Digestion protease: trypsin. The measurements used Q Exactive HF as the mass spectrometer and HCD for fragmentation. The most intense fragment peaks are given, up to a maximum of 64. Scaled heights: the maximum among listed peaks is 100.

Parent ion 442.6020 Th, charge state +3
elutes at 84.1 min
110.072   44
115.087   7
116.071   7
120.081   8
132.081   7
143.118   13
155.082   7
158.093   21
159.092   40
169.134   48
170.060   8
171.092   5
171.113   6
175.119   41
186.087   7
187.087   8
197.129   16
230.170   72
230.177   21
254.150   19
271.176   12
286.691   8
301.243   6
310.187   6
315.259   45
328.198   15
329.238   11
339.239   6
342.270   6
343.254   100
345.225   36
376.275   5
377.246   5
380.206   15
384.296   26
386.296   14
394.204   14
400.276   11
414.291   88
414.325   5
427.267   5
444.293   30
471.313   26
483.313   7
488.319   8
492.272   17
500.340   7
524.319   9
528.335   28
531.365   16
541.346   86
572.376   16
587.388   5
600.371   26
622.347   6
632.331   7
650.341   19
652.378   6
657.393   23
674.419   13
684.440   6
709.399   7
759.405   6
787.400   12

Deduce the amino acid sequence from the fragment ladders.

In neutral form, the 3+ precursor at m/z 442.6020 has a mass of 1324.784 Da.

Beginning at water plus a proton (19.018), read the y ions from the C-terminus:
y1 175.119: +156.101 = R
y3 345.225: +170.106 = maybe A + V, or G + L/I; order not shown
y4 444.293: +99.068 = V
y5 541.346: +97.053 = P
MH+ exceeds the last y ion by 784.45, corresponding to a gap (residues unknown)

The b ions, taken from the N-terminus, build up from a proton (1.007):
b1 343.254: +342.247 = L/I with the terminal +229.16
b2 414.291: +71.037 = A
b3 600.371: +186.080 = W
b4 657.393: +57.022 = G

Joining the ladders at b 657.393 and y 541.346: 128.06 = Q

Partial sequence: [+229.1629]-LAWGQPV<170.106>R. L = Leu or Ile.

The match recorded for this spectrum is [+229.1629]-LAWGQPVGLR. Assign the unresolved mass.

170.106 Da is GL, whose residues add up to 170.106.
Peptide mass: 1324.782 Da (calculated).

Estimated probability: 99%
Fragment matches: b1 = 343.254; b2 = 414.291; y5 = 541.346; intact tag = 230.170; internal PV-CO = 169.134; a1 = 315.259; y1 = 175.119; imm W = 159.092; y3 = 345.225; y4 = 444.293; b3 = 600.371; b4 = 657.393; y1-NH3 = 158.093; internal PVG = 254.150; y9++ = 492.272; a3 = 572.376; internal PV = 197.129; y3-NH3 = 328.198; a2 = 386.296; internal GL-CO = 143.118; y5++ = 271.176; y5-NH3 = 524.319; internal GQ = 186.087; y7-NH3 = 709.399; y6-NH3 = 652.378; internal GL = 171.113; y4-NH3 = 427.267